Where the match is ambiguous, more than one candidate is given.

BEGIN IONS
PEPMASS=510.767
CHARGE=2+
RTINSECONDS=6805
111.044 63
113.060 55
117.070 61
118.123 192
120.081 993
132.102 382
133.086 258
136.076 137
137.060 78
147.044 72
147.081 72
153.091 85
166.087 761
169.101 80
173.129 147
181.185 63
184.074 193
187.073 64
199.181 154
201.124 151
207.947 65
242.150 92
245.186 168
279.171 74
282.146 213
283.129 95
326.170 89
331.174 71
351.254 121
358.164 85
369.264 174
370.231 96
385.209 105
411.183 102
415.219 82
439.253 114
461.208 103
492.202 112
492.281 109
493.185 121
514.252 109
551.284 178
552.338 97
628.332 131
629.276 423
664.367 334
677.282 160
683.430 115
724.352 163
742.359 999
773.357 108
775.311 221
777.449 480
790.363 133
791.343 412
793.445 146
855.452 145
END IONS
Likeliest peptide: LSSPEDLIF
Reliability: moderate
Next best: IVEDGDIIF (very weak)
Neutral mass: 1019.519 Da
Ions assigned for the first candidate:
166.087,y1+ +F
279.171,y2+ +I
201.124,b2+ +LS
385.209,b4+ +SP
514.252,b5+ +E
629.276,b6+ +D
742.359,b7+ +L
855.452,b8+ +I
724.352,b7-H2O+
173.129,a2+
358.164,EDL internal
120.081,immonium F

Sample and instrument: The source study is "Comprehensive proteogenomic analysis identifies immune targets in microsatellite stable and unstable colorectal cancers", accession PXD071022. Taxon: Homo sapiens. Sample conditions: material: primary tumor tissue (rectum); clinical group: rectum adenocarcinoma; extract: HLA class I peptides (W6/32 immunoprecipitation). No protease was added before measurement. The mass spectrometer used for acquisition was Orbitrap Ascend.